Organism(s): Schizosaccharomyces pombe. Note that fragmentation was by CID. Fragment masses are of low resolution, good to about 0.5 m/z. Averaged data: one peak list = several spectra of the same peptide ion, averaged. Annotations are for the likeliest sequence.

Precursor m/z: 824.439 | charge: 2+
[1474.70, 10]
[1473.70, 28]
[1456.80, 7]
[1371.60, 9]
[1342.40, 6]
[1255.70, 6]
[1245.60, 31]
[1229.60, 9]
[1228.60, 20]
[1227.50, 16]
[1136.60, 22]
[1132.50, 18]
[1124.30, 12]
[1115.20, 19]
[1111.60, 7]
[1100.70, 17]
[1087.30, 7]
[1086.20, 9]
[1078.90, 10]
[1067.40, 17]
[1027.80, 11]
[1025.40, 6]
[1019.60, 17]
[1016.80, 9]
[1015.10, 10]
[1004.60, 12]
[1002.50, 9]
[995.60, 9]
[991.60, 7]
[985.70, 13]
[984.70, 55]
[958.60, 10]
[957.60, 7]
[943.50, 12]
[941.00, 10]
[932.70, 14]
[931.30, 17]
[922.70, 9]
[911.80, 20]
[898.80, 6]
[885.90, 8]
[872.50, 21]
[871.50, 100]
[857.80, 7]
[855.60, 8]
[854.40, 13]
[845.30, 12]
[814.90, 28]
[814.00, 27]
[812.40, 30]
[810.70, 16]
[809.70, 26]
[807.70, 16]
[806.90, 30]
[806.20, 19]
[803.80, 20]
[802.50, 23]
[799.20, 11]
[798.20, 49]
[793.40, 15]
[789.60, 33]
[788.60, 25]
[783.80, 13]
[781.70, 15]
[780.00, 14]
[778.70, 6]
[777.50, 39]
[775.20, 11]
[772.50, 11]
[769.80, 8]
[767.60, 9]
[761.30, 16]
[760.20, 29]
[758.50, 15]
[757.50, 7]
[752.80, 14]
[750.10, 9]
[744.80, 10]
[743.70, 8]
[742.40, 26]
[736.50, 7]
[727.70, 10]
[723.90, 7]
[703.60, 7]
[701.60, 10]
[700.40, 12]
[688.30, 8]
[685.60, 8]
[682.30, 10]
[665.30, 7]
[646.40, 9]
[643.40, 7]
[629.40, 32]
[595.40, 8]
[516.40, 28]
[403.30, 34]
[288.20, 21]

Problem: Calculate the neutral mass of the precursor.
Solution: Mass (neutral) 1646.863 Da, computed as (m/z − 1.00728) × 2.

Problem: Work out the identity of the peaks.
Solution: y2 = 288.20, y3 = 403.30, y4 = 516.40, y5 = 629.40, y6 = 700.40, y8 = 871.50, y9 = 984.70, y12 = 1255.70, y14(2+) = 767.60, b7 = 777.50, b10 = 1019.60, b11 = 1132.50, b12 = 1245.60, b14 = 1473.70, b6-H2O = 646.40, b10-NH3 = 1002.50, b12-NH3 = 1228.60, b14-NH3 = 1456.80, a10 = 991.60, y8 iso1 = 872.50, y9 iso1 = 985.70, b12-NH3 iso1 = 1229.60, b14 iso1 = 1474.70

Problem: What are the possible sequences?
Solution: NYDASLLGNALLDIR
Confidence in the match: 99%

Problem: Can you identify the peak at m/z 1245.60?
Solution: m/z 1245.60 is assigned as b12, that is, the first 12 residues (NYDASLLGNALL), charge 1+.

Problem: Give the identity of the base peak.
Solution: m/z 871.50 is due to y8, that is, the last 8 residues (GNALLDIR), charge 1+.